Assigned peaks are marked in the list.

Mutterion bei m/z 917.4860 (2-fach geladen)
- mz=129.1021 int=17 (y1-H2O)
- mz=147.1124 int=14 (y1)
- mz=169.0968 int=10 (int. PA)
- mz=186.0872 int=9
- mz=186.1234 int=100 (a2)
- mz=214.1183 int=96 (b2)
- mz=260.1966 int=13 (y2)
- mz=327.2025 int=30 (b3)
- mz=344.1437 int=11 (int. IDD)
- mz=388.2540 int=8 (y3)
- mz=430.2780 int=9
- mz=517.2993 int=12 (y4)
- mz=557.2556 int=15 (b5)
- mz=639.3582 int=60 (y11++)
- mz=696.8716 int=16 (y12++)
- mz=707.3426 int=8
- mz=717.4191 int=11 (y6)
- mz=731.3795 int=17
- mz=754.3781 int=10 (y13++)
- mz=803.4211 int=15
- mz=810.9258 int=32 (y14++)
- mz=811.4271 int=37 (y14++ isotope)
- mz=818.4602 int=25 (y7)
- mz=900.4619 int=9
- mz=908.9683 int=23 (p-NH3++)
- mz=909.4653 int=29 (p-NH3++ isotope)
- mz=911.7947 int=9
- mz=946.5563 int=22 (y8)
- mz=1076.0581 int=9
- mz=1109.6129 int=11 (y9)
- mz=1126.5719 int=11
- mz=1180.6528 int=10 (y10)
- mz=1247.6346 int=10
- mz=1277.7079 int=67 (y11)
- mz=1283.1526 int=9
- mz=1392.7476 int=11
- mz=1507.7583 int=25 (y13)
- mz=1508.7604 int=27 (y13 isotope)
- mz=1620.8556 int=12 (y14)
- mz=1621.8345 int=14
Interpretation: NVIDDPAYKTTVEQLK (prob. 99%)
Modifications: none
Elemental formula: C81H132N20O28
Monoisotopic mass: 1832.9520 Da
Mass error: +3.0 ppm
Share of listed intensity explained: 84%
Cleavages seen: 13 of 15
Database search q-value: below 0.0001
Protein match: Sulfatase (Amuc_1074, B2UR15)
Location: 506-521
Protein's organism: Akkermansia muciniphila
Order taken from the database: N1-V2, T11-V12

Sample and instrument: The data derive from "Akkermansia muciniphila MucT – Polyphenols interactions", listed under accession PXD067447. Material from Akkermansia muciniphila ATCC BAA-835 was analysed. Digestion was done with trypsin. Spectra from Orbitrap Exploris 480, fragmentation method HCD.